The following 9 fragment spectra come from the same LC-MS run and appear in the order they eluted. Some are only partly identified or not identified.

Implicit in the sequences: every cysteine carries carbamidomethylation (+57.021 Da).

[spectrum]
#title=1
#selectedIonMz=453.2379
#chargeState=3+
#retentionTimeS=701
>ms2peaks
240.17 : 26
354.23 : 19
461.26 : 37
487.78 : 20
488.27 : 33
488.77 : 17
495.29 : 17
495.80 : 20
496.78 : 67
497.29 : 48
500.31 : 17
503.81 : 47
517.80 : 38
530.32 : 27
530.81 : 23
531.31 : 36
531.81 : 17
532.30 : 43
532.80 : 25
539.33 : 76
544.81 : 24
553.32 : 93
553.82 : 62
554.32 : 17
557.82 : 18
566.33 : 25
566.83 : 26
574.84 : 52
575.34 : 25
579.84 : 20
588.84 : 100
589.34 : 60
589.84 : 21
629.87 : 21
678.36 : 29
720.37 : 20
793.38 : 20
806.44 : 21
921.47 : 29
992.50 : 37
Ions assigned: 678.36 [b5] | 806.44 [b6 +K] | 921.47 [b7 +D] | 461.26 [b7^2] | 517.80 [b8^2 +I] | 553.32 [b9^2 +A] | 588.84 [b10^2 +A] | 240.17 [b2-H2O] | 531.31 [b4-H2O] | 532.30 [b4-NH3] | 579.84 [b10-H2O^2]
Rank 1: KEKYEKDIAAY (0.90)
Formula: C62H96N14O20
Neutral mass: 1356.692 Da
Order not fixed by the main ion series: K1-E5

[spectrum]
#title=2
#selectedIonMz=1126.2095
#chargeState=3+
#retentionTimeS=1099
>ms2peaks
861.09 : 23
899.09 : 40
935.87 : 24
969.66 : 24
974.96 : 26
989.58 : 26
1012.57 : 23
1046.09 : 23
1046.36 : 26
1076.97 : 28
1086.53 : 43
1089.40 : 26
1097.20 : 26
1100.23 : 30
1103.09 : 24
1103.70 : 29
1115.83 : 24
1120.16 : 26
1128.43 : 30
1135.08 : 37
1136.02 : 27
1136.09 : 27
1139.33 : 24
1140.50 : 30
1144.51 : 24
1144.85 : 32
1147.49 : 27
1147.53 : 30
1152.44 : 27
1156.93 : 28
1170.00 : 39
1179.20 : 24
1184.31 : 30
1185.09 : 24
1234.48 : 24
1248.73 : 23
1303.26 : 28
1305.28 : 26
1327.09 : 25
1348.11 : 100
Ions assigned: -
Rank 1: unknown
Neutral mass: 3375.607 Da

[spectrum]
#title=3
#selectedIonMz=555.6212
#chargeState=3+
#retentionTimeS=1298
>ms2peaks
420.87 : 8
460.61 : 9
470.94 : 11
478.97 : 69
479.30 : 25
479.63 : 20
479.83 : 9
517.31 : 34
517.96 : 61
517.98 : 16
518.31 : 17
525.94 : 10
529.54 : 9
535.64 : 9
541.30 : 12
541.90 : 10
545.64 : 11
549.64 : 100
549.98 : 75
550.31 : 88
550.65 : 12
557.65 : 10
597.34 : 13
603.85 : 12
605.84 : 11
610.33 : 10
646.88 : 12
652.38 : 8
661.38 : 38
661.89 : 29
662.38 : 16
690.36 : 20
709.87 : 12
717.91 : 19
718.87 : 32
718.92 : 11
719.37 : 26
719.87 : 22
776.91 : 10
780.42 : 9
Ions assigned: 719.37 [y6] | 517.31 [b6] | 478.97 [b15^3 or y15^3] | 717.91 [b15^2 or y15^2] | 549.64 [precursor-H2O^3]
Rank 1: MVSAAGLSGDGKM(ox)RGVL (0.30)
Neutral mass: 1663.842 Da

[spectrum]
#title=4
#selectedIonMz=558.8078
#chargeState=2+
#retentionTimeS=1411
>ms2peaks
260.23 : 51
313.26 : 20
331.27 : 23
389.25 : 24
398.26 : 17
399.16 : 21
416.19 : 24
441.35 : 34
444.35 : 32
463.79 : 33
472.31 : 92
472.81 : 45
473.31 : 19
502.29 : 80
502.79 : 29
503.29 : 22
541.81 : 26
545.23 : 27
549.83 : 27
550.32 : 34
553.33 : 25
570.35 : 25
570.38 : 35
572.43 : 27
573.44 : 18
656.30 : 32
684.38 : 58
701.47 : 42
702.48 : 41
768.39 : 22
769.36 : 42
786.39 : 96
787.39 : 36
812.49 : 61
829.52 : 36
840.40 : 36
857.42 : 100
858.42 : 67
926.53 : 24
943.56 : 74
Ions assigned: 260.23 [y2 +KL] | 331.27 [y3 +A] | 444.35 [y4 +L] | 572.43 [y5 +K] | 701.47 [y6 +E] | 829.52 [y7 +Q] | 943.56 [y8 +N] | 472.31 [y8^2] | 416.19 [b3 +(ac)-MNQ] | 545.23 [b4 +E] | 786.39 [b6 +KL] | 857.42 [b7 +A] | 313.26 [y3-H2O] | 926.53 [y8-NH3] | 398.26 [b3-H2O] | 399.16 [b3-NH3] | 768.39 [b6-H2O] | 549.83 [precursor-H2O^2] | 787.39 [b6 13C] | 858.42 [b7 13C]
Rank 1: (ac)-MNQEKLAKL (0.99)
Formula: C48H85N13O15S
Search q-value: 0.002
Neutral mass: 1115.601 Da
Order not fixed by the main ion series: K8-L9

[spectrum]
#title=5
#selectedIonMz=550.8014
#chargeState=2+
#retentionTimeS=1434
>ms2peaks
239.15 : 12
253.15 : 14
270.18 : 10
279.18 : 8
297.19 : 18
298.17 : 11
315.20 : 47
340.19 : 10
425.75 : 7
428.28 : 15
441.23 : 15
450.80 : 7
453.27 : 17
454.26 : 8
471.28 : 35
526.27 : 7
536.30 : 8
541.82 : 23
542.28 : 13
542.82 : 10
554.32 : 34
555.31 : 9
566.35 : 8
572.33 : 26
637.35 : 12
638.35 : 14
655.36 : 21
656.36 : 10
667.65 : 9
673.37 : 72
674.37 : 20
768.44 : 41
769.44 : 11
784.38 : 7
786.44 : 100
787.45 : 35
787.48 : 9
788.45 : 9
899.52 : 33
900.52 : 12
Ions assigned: 471.28 [y4] | 572.33 [y5 +T] | 673.37 [y6 +T] | 786.44 [y7 +L] | 899.52 [y8 +I] | 315.20 [b3 +NSI] | 428.28 [b4 +L] | 453.27 [y4-H2O] | 655.36 [y6-H2O] | 297.19 [b3-H2O] | 425.75 [b8-H2O^2] | 541.82 [precursor-H2O^2] | 656.36 [y6-H2O 13C] | 674.37 [y6 13C] | 787.45 [y7 13C] | 900.52 [y8 13C]
Rank 1: NSILTTHTTL (0.98)
Formula: C47H81N13O17
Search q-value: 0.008
Neutral mass: 1099.588 Da
Order not fixed by the main ion series: N1-S2, H7-L10

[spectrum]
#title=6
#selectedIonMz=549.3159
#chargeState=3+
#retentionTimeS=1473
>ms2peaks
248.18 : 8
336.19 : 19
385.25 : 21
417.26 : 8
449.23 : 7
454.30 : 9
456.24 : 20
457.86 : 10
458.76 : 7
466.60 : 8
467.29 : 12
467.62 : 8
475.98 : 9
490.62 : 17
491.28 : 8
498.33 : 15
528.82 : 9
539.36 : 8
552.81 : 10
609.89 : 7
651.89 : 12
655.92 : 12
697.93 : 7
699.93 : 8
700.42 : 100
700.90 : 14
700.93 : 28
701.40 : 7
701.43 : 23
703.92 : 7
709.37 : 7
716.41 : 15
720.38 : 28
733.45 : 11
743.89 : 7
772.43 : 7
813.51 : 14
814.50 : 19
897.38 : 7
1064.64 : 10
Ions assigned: 336.19 [y3 +PGY] | 720.38 [y8] | 417.26 [y9^2 +I] | 651.89 [y13^2] | 700.90 [y14^2 +P] | 467.29 [y14^3] | 813.51 [b7] | 655.92 [b13^2]
Rank 1: FVPRTVIIGGKAAPGY (0.90)
Formula: C78H124N20O19
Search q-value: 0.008
Species: Homo sapiens
Neutral mass: 1644.926 Da
Order not fixed by the main ion series: F1-V2, R4-I7, G9-A13, P14-Y16

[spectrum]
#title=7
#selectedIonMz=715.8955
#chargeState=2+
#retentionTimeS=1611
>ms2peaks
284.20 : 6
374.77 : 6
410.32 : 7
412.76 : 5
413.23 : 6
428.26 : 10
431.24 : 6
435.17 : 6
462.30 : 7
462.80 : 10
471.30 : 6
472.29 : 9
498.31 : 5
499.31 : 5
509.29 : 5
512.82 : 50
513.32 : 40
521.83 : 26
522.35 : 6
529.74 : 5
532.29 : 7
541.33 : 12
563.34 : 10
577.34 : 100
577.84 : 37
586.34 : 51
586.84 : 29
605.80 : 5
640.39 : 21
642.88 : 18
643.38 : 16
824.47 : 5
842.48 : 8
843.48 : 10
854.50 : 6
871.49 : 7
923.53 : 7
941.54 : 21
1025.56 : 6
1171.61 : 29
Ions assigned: 428.26 [b4] | 541.33 [b5 +L] | 640.39 [b6 +V] | 842.48 [b8 +TT] | 941.54 [b9 +V] | 471.30 [b9^2] | 521.83 [b10^2 +T] | 1171.61 [b11 +E] | 586.34 [b11^2] | 642.88 [b12^2 +I] | 472.29 [y5-H2O] | 410.32 [b4-H2O] | 824.47 [b8-H2O] | 923.53 [b9-H2O] | 1025.56 [b10-NH3] | 512.82 [b10-H2O^2] | 577.34 [b11-H2O^2] | 513.32 [a5]
Rank 1: NGQKLVTTVTEIAG (0.95)
Formula: C61H107N17O22
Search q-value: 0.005
Species: Homo sapiens
Neutral mass: 1429.776 Da
Order not fixed by the main ion series: N1-K4, A13-G14

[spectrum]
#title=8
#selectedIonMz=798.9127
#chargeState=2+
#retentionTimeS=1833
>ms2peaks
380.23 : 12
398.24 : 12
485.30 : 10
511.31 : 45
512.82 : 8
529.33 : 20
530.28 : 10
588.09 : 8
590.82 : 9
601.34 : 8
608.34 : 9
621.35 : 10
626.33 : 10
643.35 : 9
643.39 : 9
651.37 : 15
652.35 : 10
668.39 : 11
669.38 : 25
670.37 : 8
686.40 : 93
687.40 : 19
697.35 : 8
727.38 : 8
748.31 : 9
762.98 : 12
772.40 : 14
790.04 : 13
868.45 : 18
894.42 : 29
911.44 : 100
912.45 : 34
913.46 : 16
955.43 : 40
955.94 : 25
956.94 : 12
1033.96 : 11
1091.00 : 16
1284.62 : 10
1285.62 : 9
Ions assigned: -
Rank 1: unknown
Neutral mass: 1595.811 Da

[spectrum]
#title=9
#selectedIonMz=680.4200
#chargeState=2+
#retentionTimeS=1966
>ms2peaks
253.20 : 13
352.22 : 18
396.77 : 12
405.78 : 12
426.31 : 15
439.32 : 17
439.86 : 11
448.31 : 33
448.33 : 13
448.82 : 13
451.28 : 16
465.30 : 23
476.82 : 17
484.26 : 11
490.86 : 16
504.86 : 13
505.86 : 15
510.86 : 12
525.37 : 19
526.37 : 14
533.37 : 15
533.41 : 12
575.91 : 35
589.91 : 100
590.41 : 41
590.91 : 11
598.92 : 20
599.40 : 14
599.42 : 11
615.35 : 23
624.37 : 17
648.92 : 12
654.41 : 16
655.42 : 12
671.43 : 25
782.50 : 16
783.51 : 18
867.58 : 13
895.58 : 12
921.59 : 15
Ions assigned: 352.22 [y3 +GLY] | 465.30 [y4 +I] | 426.31 [b4] | 525.37 [b5 +V] | 654.41 [b6 +E] | 782.50 [b7 +K] | 895.58 [b8 +L] | 589.91 [b11^2 +IGL] | 253.20 [b2-NH3] | 867.58 [a8] | 448.31 [b8^2 or y4-NH3] | 671.43 [precursor-H2O^2]
Rank 1: IRGVVEKLIGLY (0.99)
Formula: C64H110N16O16
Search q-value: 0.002
Species: Homo sapiens
Neutral mass: 1358.825 Da
Order not fixed by the main ion series: I1-V4, G10-L11

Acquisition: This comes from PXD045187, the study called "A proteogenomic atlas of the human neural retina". The sample under study is from Homo sapiens. Sample details: material: neural retina; clinical group: healthy (no visual impairment). Digestion enzyme: chymotrypsin. Instrument for these spectra: timsTOF Pro 2. MS2 resolution: low (0.5 m/z tolerance).